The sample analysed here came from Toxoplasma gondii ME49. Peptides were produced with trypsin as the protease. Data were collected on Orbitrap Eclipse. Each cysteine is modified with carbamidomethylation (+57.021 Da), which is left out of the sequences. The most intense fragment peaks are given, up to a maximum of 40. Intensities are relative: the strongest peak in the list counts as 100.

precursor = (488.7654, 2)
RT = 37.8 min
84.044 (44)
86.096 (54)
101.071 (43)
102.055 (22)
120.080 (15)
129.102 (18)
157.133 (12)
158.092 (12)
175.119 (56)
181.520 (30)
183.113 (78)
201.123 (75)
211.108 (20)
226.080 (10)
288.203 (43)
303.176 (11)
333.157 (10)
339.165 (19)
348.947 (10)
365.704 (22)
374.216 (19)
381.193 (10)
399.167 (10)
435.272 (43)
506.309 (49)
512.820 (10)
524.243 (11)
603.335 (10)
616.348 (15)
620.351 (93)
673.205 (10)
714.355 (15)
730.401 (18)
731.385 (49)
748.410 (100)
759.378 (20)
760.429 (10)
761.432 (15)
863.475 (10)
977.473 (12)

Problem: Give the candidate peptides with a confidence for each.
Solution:
#1 EVQNAFLR | 99%

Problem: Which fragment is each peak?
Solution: [(84.04, "immonium E-H2O"), (86.10, "immonium L/I"), (101.07, "immonium Q"), (102.06, "a1"), (120.08, "immonium F"), (158.09, "y1-NH3"), (175.12, "y1"), (201.12, "a2"), (211.11, "b2-H2O"), (288.20, "y2"), (333.16, "int(NAF)"), (339.17, "b3-H2O"), (435.27, "y3"), (506.31, "y4"), (524.24, "b5-H2O"), (620.35, "y5"), (731.39, "y6-NH3"), (748.41, "y6")]

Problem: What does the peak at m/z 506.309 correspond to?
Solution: Identity of m/z 506.309: y4 - the last 4 residues (AFLR), charge 1+.

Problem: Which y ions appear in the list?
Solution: y1, y2, y3, y4, y5 and y6.

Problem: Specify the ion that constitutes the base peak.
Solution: The signal at m/z 748.410 corresponds to y6, namely the last 6 residues (QNAFLR), charge 1+.